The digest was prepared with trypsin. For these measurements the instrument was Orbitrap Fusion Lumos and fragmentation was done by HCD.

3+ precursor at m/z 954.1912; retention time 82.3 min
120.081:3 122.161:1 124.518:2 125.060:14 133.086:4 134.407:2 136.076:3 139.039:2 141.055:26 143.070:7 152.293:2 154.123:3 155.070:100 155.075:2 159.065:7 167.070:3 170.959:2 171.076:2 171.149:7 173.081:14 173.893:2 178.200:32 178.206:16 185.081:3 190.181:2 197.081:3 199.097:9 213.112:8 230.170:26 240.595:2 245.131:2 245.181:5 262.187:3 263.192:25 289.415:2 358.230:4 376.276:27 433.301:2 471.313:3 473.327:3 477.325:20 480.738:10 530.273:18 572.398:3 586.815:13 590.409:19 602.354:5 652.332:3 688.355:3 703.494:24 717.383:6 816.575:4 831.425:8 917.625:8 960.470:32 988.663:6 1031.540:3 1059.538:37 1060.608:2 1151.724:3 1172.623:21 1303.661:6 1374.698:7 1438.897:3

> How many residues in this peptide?
Residues: 21.

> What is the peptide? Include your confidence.
(+229.16)-QLMDNEVLMAFTSYATIILTK(+229.16) (99%)

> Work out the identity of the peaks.
m/z 376.276: y1
m/z 477.325: y2
m/z 590.409: y3
m/z 703.494: y4
m/z 816.575: y5
m/z 917.625: y6
m/z 988.663: y7
m/z 1151.724: y8
m/z 358.230: b1
m/z 471.313: b2
m/z 602.354: b3
m/z 717.383: b4
m/z 831.425: b5
m/z 960.470: b6
m/z 1059.538: b7
m/z 1172.623: b8
m/z 1303.661: b9
m/z 1374.698: b10
m/z 572.398: y3-18
m/z 1031.540: a7
m/z 120.081: imm(F)
m/z 136.076: imm(Y)
m/z 230.170: cleaved tag

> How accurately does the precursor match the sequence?
Taking 954.1917 as the calculated m/z, the error equals -0.5 ppm.

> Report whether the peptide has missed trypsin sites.
The peptide contains none.